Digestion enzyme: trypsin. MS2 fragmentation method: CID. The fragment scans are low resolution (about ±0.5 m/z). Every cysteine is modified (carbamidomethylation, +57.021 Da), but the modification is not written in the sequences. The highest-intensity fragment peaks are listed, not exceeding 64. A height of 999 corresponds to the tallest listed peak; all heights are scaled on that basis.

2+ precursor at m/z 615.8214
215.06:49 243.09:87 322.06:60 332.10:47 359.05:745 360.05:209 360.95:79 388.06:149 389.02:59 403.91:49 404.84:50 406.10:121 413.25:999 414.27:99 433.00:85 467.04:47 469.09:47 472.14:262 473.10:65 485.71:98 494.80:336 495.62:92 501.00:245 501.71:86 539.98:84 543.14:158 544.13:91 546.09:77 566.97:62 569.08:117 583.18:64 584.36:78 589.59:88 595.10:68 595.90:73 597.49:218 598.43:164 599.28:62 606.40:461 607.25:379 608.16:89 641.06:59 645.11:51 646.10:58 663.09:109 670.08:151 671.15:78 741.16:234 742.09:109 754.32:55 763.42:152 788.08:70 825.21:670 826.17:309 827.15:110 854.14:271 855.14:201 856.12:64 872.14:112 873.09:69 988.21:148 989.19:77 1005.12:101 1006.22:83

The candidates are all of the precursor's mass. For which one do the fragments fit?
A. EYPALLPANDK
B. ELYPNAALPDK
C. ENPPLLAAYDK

B. b and y ions that find a matching peak: 2 for A, 10 for B and 1 for C.

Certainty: 99%
What each peak is: 215.06 = a2; 243.09 = b2; 359.05 = y3; 360.05 = y3 isotope; 388.06 = b3-H2O; 406.10 = b3; 413.25 = y8^2+; 472.14 = y4; 473.10 = y4 isotope; 494.80 = y9^2+; 543.14 = y5; 606.40 = prec-H2O^2+; 670.08 = b6-H2O; 741.16 = b7-H2O; 742.09 = b7-H2O isotope; 825.21 = y8; 826.17 = y8 isotope; 988.21 = y9; 989.19 = y9 isotope